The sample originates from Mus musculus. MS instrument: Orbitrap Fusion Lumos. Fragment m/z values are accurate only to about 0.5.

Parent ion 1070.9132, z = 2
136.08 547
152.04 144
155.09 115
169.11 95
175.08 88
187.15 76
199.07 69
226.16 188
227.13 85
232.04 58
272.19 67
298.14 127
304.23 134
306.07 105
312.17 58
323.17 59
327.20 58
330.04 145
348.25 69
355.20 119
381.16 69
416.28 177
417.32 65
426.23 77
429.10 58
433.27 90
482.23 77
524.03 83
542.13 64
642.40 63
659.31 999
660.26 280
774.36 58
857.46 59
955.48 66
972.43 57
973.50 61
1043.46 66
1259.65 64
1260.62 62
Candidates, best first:
* GPAETAAADSEADT(ph)DPEEER | 90%
Matched intensity: 56%
Bond coverage: 9 of 19
Protein: F-box only protein 31 (Fbxo31, Q3TQF0)
Organism: Mus musculus
Residues the ladder does not order: G1-P2, T5-D13, P16-E17
Fragment matches:
b2	155.09
y1	175.08
b3	226.16
y2	304.23
a4	327.20
b4	355.20
y3-NH3	416.28
y3-NH3 13C	417.32
y3	433.27
y5-NH3	642.40
y5	659.31
y5 13C	660.26
y6	774.36
y7-H3PO4	857.46
y7	955.48
y8-H3PO4	972.43
y9-H3PO4	1043.46
y11-H3PO4	1259.65
y11-H3PO4 13C	1260.62